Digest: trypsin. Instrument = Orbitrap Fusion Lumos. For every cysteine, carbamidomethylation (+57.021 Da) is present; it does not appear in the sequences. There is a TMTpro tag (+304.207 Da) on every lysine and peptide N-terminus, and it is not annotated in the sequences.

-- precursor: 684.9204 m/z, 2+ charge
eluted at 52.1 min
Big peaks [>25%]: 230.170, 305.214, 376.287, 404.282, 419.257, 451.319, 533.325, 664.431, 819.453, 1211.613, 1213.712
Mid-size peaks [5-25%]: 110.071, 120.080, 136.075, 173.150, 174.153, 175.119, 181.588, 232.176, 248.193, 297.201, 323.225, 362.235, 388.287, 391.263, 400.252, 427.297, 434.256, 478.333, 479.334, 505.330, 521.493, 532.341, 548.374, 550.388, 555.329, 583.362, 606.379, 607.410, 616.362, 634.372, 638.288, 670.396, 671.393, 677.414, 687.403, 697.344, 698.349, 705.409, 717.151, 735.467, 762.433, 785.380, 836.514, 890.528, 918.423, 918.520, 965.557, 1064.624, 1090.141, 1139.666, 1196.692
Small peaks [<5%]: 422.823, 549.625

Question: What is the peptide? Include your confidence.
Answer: {"VETAGGVK": "99%"}

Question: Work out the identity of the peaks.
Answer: {"305.21": "whole tag", "376.29": "a1", "404.28": "b1", "451.32": "y1", "505.33": "a2", "533.33": "b2", "550.39": "y2", "606.38": "a3", "607.41": "y3", "616.36": "b3-H2O", "634.37": "b3", "664.43": "y4", "677.41": "a4", "687.40": "b4-H2O", "705.41": "b4", "735.47": "y5", "762.43": "b5", "819.45": "b6", "836.51": "y6", "890.53": "a7", "918.52": "b7", "965.56": "y7"}

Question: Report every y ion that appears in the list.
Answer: y1, y2, y3, y4, y5, y6 and y7.

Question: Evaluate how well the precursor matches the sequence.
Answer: Computed m/z 684.9208, giving -0.5 ppm error.

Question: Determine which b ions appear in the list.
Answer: b1, b2, b3, b4, b5, b6 and b7.